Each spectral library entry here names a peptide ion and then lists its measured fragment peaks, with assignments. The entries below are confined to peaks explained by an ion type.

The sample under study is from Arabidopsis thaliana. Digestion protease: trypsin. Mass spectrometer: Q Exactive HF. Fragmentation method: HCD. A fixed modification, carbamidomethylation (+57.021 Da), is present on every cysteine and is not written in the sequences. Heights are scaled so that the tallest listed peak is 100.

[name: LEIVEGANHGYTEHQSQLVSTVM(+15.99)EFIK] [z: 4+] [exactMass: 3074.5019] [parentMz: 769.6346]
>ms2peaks
102.055	4% [immonium E];
110.072	4% [immonium H];
120.081	7% [immonium F];
130.086	4% [y1-17];
147.113	9% [y1];
185.165	10% [internal IV-28];
213.160	7% [internal IV];
215.139	66% [a2];
243.134	100% [b2];
260.197	5% [y2];
356.218	19% [b3];
407.267	3% [y3];
455.286	4% [b4];
683.342	9% [y5];
782.412	7% [y6];
831.398	5% [y22^3];
874.418	12% [y23^3];
906.491	12% [y8-64];
907.443	18% [y24^3];
938.449	5% [b17-18^2];
938.937	4% [b17-17^2];
945.134	26% [y25^3];
947.444	12% [b17^2];
970.492	35% [y8];
988.151	5% [y26^3];
1003.983	12% [b18^2];
1053.519	4% [b19^2];
1069.560	14% [y9];
1182.635	7% [y10];
1397.722	5% [y12]
Match confidence: 99%

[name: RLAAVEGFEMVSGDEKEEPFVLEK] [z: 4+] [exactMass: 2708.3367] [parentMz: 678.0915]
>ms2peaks
102.055	23% [immonium E];
104.053	19% [immonium M];
120.081	100% [immonium F];
129.102	22% [y1-18];
130.086	8% [y1-17];
147.113	18% [y1];
177.102	15% [internal GF-28];
187.108	33% [internal VS];
205.097	10% [internal GF];
249.124	8% [internal FE-28];
258.145	10% [y2-18];
261.091	7% [internal EM];
276.155	15% [y2];
277.118	12% [internal FE];
320.692	7% [b6^2];
334.141	8% [internal EGF];
349.205	14% [b7^2];
366.719	4% [y6^2];
389.241	22% [y3];
412.266	36% [b4];
483.341	11% [a5];
487.258	9% [b9^2];
488.308	7% [y4];
511.335	49% [b5];
612.381	4% [a6];
615.322	7% [y10-18^2];
624.333	4% [y10^2];
640.377	35% [b6];
697.400	95% [b7];
710.355	27% [y12^2];
732.430	26% [y6];
753.871	75% [y13^2];
803.406	44% [y14^2];
816.471	3% [a8];
844.470	35% [b8];
861.476	4% [y7];
868.926	44% [y15^2];
924.438	11% [y16-18^2];
933.446	29% [y16^2];
973.510	54% [b9];
990.521	13% [y8];
1035.494	4% [y18^2];
1035.989	7% [y18^2 iso1];
1104.556	22% [b10];
1506.732	7% [y13]
Match confidence: 99%